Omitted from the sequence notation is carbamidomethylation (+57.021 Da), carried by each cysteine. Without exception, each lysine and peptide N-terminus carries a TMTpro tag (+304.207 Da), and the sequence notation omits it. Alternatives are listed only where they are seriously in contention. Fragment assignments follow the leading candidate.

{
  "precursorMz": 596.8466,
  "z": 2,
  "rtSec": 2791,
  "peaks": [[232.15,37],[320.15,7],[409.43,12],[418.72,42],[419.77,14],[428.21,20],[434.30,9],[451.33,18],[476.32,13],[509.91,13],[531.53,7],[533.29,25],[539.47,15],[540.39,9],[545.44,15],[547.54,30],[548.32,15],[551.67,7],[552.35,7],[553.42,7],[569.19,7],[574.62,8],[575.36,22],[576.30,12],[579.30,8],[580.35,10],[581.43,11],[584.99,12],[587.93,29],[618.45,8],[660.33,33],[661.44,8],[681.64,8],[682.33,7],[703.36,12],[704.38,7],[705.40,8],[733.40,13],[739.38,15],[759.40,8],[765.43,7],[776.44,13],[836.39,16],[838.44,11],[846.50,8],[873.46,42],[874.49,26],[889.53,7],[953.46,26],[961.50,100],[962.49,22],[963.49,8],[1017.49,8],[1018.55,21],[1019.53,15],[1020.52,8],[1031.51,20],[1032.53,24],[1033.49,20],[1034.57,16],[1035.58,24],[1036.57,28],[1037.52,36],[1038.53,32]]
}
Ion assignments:
| m/z | ion |
|---|---|
| 434.30 | y4 |
| 660.33 | y6 +IL |
| 533.29 | b2 +DL |
| 759.40 | b4 +IL |
| 1018.55 | b7 +GSD |
| 618.45 | a3 |
| 587.93 | precursor-18^2+ |
| 661.44 | y6 isotope |
| 1019.53 | b7 isotope |
Proposed sequence: DLILGSDR (favoured) / LDATALER (outside chance)
Different peptides fit this precursor.
Observed mass: 1191.679 Da

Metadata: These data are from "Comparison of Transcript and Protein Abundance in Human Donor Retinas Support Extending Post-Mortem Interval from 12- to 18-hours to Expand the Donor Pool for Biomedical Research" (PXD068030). The sample derives from Homo sapiens. The sample was digested using trypsin. Fragmentation was carried out by CID, with Orbitrap Eclipse as the instrument. Fragment m/z values are accurate only to about 0.5.